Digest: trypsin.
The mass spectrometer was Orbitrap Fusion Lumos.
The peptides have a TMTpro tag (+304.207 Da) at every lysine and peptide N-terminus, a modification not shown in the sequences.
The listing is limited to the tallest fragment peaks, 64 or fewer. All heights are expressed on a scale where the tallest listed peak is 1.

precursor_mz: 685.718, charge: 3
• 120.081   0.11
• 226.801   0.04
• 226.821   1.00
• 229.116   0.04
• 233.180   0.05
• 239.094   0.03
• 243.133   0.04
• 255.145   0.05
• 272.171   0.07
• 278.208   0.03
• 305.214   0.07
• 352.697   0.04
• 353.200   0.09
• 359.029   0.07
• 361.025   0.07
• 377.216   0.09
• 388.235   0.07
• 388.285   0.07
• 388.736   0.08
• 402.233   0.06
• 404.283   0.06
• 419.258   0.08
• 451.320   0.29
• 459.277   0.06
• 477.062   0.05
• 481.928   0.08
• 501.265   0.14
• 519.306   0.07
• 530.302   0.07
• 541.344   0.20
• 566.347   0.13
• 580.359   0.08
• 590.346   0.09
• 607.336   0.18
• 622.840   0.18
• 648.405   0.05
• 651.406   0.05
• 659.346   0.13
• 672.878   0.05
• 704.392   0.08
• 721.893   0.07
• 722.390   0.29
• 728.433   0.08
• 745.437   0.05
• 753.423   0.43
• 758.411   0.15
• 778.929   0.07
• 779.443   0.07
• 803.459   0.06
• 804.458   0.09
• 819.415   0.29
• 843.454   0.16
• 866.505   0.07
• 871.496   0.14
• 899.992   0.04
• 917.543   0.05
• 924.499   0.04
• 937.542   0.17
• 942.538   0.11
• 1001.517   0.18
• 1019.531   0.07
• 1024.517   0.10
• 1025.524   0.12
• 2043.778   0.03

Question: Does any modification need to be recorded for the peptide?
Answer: Yes, it has deamidation on N2.

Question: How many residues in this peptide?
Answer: A total of 18 residues.

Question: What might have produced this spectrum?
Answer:
- VN[Deamidated]AGGDLSVALPDGLVPR	high

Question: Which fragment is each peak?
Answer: 753.423 -> y7 | 819.415 -> b6 | 541.344 -> y5 | 1001.517 -> b8-18 | 937.542 -> y9 | 377.216 -> y7^2+ | 590.346 -> b3 | 704.392 -> b5 | 1019.531 -> b8 | 305.214 -> cleaved tag | 272.171 -> y2 | 519.306 -> b2 | 866.505 -> y8 | 404.283 -> b1 | 255.145 -> y2-17

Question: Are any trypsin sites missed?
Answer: Missed sites: 0.